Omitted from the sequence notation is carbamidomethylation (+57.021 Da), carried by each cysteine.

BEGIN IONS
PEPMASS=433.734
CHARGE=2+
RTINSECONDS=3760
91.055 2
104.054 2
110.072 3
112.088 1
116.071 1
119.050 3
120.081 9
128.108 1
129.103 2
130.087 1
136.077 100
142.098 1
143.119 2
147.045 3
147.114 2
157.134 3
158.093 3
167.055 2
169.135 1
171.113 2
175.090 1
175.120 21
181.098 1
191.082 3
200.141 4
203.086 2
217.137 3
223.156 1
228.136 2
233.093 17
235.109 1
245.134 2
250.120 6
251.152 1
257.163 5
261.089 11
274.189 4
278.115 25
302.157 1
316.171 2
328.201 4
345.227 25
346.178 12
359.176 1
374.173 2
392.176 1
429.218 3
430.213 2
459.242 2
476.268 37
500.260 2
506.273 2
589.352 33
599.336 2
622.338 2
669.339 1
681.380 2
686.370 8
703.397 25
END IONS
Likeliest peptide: YNIMAVR
Confidence: confident
Formula: C38H63N11O10S
Matched intensity: 80%
Backbone bonds with an ion: 6 of 6
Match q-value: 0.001
Protein match: T-complex protein 1 subunit theta (791084, A1YM11)
Position in protein: 308-314
Order not shown by the fragments: none
Interpreted peaks:
104.054	Imm-M
112.088	Imm-R-NH3
136.077	Imm-Y
143.119	int(AV-CO)
158.093	y1-NH3
171.113	int(AV)
175.090	int(MA-CO)
175.120	y1
200.141	int(NI-CO)
203.086	int(MA)
217.137	int(IM-CO)
228.136	int(NI)
245.134	int(IM)
250.120	a2
257.163	y2-NH3
261.089	b2-NH3
274.189	y2
278.115	b2
302.157	int(MAV)
316.171	int(IMA)
328.201	y3-NH3
345.227	y3
359.176	int(NIM)
374.173	b3-NH3
430.213	int(NIMA)
459.242	y4-NH3
476.268	y4
589.352	y5
686.370	y6-NH3
703.397	y6

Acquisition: The sample derives from Bombyx mori. Sample details: material: whole animal; time: egg, freshly laid (white); stage: egg. Enzymatic digestion was performed using trypsin. Spectra were recorded on Orbitrap Exploris 480 using HCD fragmentation.